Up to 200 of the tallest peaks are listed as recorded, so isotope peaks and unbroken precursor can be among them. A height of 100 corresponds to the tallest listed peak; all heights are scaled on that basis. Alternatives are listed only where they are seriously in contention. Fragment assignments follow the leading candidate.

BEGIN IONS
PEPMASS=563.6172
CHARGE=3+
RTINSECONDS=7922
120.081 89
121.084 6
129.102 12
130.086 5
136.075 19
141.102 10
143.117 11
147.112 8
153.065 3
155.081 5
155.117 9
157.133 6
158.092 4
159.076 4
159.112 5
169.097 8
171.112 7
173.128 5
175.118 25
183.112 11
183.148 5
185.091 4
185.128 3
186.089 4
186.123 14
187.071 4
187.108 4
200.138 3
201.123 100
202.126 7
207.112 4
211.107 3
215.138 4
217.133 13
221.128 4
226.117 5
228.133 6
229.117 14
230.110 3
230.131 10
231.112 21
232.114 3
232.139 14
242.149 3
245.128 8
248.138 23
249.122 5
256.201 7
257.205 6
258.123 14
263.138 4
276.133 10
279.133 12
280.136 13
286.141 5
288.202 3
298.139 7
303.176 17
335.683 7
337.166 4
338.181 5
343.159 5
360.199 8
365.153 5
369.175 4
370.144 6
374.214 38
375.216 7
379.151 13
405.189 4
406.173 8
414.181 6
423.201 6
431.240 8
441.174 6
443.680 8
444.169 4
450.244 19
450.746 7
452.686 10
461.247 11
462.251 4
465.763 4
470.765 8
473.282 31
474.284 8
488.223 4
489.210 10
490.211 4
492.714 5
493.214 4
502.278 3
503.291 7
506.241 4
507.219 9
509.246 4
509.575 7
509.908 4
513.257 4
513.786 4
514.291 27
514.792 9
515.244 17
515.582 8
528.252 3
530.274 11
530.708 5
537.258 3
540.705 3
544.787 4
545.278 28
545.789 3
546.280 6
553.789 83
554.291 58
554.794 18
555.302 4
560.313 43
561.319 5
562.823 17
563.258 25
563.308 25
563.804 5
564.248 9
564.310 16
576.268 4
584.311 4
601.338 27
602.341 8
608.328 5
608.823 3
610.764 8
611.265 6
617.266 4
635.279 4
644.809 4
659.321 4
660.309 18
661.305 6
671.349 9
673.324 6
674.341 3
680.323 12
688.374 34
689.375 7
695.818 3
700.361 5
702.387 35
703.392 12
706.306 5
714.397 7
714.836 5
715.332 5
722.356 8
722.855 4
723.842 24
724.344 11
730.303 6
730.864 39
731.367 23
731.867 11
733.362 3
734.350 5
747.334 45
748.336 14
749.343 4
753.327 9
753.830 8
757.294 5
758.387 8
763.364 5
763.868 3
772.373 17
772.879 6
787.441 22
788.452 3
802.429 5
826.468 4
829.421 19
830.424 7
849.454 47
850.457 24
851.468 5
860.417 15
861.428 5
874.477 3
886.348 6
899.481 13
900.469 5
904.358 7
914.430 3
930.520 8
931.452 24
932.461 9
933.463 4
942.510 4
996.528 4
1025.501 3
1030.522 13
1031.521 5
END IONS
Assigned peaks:
158.092 y1-NH3
175.118 y1
201.123 a2
202.126 a2 M+1
211.107 b2-H2O
228.133 LGG internal
229.117 b2
232.139 y2
286.141 b3
343.159 b4
360.199 y3
431.240 y4
528.252 y5-NH3
545.278 y5
546.280 y5 M+1
608.328 y11++
659.321 b6
660.309 y6
722.356 y14-NH3++
722.855 y14-NH3++ M+1
730.303 y7-NH3
730.864 y14++
731.367 y14++ M+1
731.867 y14++ M+2
747.334 y7
748.336 y7 M+1
749.343 y7 M+2
758.387 b7
829.421 b8
830.424 b8 M+1
860.417 y8
861.428 y8 M+1
914.430 y9-NH3
931.452 y9
932.461 y9 M+1
933.463 y9 M+2
942.510 b9
1030.522 y10
1031.521 y10 M+1
Proposed peptide: DLGGMK(+57.02)VAISDNAQGR - high, 85% or none of these - very low, 15%
Modified residues: carbamidomethylation on K6
Chemical formula: C68H117N23O25S
Calculated mass: 1687.8312 Da
Mass error: -0.8 ppm
Explained intensity: 25%
Backbone bonds with an ion: 14 of 15
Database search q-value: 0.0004
Measured neutral mass: 1687.830 Da
Order taken from the database: D1-L2

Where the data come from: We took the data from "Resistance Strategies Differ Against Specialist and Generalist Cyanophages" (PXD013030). Experimental condition: organism: Synechococcus; treatment: cyanophage infection. Proteins were cut into peptides with trypsin. The measurements used Q Exactive as the mass spectrometer and HCD for fragmentation.